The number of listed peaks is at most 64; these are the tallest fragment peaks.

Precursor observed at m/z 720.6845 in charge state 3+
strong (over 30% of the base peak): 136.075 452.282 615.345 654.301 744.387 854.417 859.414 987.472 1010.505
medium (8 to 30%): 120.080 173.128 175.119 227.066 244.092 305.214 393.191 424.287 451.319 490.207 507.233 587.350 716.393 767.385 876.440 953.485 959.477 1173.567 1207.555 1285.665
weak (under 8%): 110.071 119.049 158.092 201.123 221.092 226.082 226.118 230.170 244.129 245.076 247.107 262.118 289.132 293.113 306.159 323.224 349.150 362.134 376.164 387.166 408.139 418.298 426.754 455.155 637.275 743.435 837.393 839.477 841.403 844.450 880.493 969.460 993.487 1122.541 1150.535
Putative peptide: (tmtpro)-FYEDQYGVSLFNSMR, high
PTMs: a TMTpro tag on the N-terminus | Molecular formula: C92[13C]7H143N21[15N]2O29S | Precursor error: -0.1 ppm | Explained intensity: 91% | Bonds covered: 14 of 14 | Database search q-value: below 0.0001 | Organism: Mus musculus | Observed mass: 2159.032 Da | Residues whose order the peaks leave open: none
Fragment annotation: y_1 (175.119), y_2 (306.159), y_3 (393.191), y_4 (507.233), y_5 (654.301), y_6 (767.385), y_7 (854.417), y_8 (953.485), y_9 (1010.505), y_10 (1173.567), b_1 (452.282), b_2 (615.345), b_3 (744.387), b_4 (859.414), b_5 (987.472), b_6 (1150.535), b_7 (1207.555), y_1-NH3 (158.092), y_2-NH3 (289.132), y_3-NH3 (376.164), y_4-NH3 (490.207), y_5-NH3 (637.275), y_7-NH3 (837.393), y_9-NH3 (993.487), b_4-H2O (841.403), b_5-H2O (969.460), a_1 (424.287), a_2 (587.350), a_3 (716.393), a_5 (959.477), a_6 (1122.541), internal SL-CO (173.128), internal SL (201.123), internal YG (221.092), internal GVS-H2O (226.118), internal ED-H2O (227.066), internal DQ (244.092), internal GVS (244.129), internal ED (245.076), internal FN (262.118), internal YE (293.113), internal QYG (349.150), internal YED (408.139), Imm-F (120.080), Imm-Y (136.075), whole tag (305.214)

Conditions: This sample is of Mus musculus origin. Experimental condition: material: chondrocytes; extract: total protein (unenriched); fraction: 09. The proteins were cleaved with trypsin. Which instrument? Orbitrap Fusion Lumos.